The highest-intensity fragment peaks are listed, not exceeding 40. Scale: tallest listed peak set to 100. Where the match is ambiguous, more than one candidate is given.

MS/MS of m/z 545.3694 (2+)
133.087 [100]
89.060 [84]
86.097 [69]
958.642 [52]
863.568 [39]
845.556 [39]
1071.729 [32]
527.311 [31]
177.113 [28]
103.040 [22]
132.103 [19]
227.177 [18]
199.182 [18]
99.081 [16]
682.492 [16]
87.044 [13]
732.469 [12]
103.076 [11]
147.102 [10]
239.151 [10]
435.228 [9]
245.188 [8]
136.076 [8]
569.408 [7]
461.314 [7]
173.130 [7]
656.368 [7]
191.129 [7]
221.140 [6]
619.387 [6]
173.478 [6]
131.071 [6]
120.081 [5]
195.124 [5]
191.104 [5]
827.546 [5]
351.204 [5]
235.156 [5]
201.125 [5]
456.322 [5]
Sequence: ILTKILYLI
Estimated probability: 0.60
Lower-ranked matches: ILTKILYLL [0.35]
Mass alone cannot separate the I and L versions.
Assignments (top candidate): 86.097 -> L/I immonium | 132.103 -> y1 | 136.076 -> Y immonium | 199.182 -> a2 | 227.177 -> b2 | 245.188 -> y2 | 456.322 -> b4 | 569.408 -> b5 | 682.492 -> b6 | 827.546 -> b7-H2O | 845.556 -> b7 | 863.568 -> y7 | 958.642 -> b8

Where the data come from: Derived from Homo sapiens. Experimental condition: run type: fraction series; strain: SK-N-MC expressing HLA-A*02:01; material: cells; health: Ewing sarcoma; treatment: untreated; extract: HLA class I peptides (bb7.2 immunoprecipitation); fraction: 10. Keep in mind that nobody digested this sample with a protease before measuring it. Instrument = Orbitrap Fusion.